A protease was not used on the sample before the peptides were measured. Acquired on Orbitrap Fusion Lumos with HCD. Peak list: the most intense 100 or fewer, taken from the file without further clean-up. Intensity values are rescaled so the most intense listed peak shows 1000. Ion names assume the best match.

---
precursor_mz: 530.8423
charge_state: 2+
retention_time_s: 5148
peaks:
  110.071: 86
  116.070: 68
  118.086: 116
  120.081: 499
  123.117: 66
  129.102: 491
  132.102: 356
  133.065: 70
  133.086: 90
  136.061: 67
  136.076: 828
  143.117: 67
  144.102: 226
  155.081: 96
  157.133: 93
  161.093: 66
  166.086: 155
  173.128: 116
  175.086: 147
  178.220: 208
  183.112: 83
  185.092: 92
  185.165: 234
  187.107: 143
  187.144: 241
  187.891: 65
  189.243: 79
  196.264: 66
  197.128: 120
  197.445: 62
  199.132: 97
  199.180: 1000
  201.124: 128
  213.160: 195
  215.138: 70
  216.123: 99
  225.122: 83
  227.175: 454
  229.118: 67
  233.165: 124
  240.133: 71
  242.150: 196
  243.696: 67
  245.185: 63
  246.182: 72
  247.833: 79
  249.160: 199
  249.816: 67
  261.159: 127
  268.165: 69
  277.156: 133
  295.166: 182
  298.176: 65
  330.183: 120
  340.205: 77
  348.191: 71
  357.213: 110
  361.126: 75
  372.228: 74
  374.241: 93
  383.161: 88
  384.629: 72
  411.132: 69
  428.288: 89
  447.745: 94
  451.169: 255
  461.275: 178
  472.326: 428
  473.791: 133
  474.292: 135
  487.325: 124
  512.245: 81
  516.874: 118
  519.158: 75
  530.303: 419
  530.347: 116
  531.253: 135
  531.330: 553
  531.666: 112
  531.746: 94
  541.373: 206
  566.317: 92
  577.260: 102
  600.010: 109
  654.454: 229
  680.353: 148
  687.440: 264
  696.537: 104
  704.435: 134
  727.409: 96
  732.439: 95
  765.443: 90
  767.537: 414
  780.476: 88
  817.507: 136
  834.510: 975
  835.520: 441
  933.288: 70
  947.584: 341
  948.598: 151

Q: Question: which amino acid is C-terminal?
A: It is valine (V).

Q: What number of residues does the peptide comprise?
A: A total of 9 residues.

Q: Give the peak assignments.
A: y1 +V (118.09), y2 +K (246.18), y4 +LQ (487.33), y7 +FSL (834.51), y8 +L (947.58), y8++ (474.29), b2 +IL (227.18), b3 +F (374.24), b4 +S (461.28), b6 +LL (687.44), y3-NH3 (357.21), a2 (199.18), int(LFS-H2O) (330.18), int(LFS) (348.19), imm. F (120.08), y7 iso1 (835.52)

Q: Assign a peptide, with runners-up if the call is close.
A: ILFSLLQKV (prob. 99%)